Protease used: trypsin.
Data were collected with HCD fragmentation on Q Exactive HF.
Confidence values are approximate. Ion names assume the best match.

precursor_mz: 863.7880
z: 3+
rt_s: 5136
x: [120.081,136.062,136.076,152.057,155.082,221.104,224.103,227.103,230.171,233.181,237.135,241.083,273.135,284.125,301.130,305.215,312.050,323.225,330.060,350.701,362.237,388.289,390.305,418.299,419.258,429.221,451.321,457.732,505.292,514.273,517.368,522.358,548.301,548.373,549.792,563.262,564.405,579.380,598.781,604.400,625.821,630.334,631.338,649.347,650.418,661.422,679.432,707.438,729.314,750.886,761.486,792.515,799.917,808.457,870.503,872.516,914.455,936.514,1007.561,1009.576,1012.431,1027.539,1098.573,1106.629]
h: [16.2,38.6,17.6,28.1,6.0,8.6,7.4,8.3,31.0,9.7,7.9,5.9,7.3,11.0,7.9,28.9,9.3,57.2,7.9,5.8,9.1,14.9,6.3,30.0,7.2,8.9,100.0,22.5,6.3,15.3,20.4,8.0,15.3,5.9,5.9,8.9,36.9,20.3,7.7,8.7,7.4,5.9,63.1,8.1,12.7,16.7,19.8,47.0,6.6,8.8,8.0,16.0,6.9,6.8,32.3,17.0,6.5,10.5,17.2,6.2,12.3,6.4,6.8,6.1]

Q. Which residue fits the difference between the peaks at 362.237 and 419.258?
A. The residue mass of glycine (G) is 57.021, which matches the gap of 57.021.

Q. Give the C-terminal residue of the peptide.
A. Lysine (K).

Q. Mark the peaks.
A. Y immonium (136.076) | internal-PEG (284.125) | whole tag (305.215) | b1 (362.237) | b2 (419.258) | y1 (451.321) | y2 (522.358) | b3 (548.301) | y3 (579.380) | b4-H3PO4 (631.338) | y4 (650.418) | y5 (707.438) | b4 (729.314) | y6 (870.503) | b7-H3PO4 (914.455) | y7 (1007.561) | b7 (1012.431) | b8-H3PO4 (1027.539) | b9-H3PO4 (1098.573) | y8 (1106.629)

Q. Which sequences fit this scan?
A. (tmtpro)-GGET(ph)PEGLATSVVHYGAGAK(tmtpro) (confidence 0.90)

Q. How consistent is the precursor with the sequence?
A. A theoretical m/z of 863.7784 puts the error at +11.1 ppm.

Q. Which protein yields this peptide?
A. Proline-rich protein 12 (Prr12, E9PYL2), residues 732 to 751.

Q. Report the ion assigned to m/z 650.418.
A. What appears at m/z 650.418 is y4, namely the last 4 residues (AGAK), charge 1+.